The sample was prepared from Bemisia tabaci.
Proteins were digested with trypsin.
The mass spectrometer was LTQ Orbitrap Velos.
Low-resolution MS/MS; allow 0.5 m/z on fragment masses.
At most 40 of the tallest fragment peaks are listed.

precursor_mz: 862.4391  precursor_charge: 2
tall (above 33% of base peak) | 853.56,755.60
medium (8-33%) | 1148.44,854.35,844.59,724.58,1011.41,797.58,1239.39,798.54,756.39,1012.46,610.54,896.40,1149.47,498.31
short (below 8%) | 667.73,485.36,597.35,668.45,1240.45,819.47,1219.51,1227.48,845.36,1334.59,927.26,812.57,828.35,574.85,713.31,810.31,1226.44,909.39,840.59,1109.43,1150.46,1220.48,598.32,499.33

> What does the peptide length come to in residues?
Length: 15 residues.

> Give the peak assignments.
y4 498.31, y5 +V 597.35, y8 +VSI 896.40, y9 +D 1011.41, y10 +H 1148.44, y10^2 574.85, y11 +A 1219.51, y11^2 610.54, y12 +D 1334.59, y12^2 667.73, y13^2 +I 724.58, b6 713.31, b7 +D 828.35, b8 +V 927.26, b11 +SIV 1226.44, b7-H2O 810.31, b8-H2O 909.39, b10-H2O 1109.43, y7 or y14^2 797.58, precursor-H2O^2 853.56, y4 isotope 499.33, y5 isotope 598.32, y9 isotope 1012.46, y10 isotope 1149.47, y11 isotope 1220.48

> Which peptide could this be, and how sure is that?
EFIDAHDVSIVGFFK
Assignment confidence: secure, 99%
Other candidates: -